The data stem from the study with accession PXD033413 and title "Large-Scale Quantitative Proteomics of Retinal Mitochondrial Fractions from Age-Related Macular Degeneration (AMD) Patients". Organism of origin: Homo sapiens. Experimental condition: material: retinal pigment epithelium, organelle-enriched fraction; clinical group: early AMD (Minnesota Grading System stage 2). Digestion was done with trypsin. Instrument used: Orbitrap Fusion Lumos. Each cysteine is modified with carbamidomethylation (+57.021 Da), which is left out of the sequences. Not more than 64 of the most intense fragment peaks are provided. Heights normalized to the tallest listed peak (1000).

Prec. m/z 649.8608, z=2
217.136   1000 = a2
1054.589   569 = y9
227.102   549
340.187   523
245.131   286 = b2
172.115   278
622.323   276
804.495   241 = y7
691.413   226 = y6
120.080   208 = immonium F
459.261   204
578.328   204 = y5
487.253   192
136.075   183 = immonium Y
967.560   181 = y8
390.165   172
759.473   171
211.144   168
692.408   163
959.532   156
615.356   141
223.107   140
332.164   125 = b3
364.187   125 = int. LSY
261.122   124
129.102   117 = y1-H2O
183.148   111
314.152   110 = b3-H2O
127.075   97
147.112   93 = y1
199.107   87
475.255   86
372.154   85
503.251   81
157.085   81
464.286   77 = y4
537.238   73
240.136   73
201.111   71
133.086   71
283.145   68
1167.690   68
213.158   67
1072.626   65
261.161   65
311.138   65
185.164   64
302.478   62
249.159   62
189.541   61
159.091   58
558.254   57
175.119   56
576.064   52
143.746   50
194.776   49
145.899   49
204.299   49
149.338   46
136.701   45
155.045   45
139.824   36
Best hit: MLSYLINGFIK (99%)
Modifications: none
Theoretical neutral mass: 1297.7104 Da
Precursor mass error: -2.6 ppm
Explained intensity: 41%
Backbone bonds with an ion: 7 of 10
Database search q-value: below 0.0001
Source protein: VPS35 endosomal protein-sorting factor-like (VPS35L, Q7Z3J2)
Protein positions: 632-642
Observed mass: 1297.707 Da
Residues whose order the peaks leave open: M1-L2, G8-I10